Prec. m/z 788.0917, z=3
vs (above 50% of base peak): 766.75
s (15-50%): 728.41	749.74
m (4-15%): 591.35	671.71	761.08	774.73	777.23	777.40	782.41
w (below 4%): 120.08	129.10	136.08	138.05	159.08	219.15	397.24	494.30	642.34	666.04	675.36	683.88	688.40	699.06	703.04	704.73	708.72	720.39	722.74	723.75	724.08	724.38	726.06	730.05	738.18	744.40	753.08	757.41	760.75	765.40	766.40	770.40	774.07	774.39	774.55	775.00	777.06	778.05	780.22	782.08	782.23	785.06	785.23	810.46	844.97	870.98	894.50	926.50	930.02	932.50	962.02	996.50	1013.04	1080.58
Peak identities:
y9: 996.50
y17++: 926.50
y18++ +A: 962.02
y20+++ +PR: 726.06
y21+++ +A: 749.74
b7: 757.41
b13++: 683.88
b15++ +PR: 810.46
y17-CH4SO++: 894.50
y18-CH4SO++: 930.02
b13-NH3++: 675.36
a2: 159.08
parent-CH4SO+++: 766.75
parent-H2O+++: 782.08
parent-NH3+++: 782.41
imm(F): 120.08
Likeliest peptide: DAPRAVFPSIVGRPRHQGVM[Oxidation]VG - tentative, 60%

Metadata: Species: Homo sapiens. Recorded for this sample: material: tumor tissue; clinical group: clear cell renal cell carcinoma; extract: HLA class II peptides (Tü39 and L243 immunoprecipitation). Prep note: protease digestion skipped. Acquisition details: instrument LTQ Orbitrap, fragmentation HCD.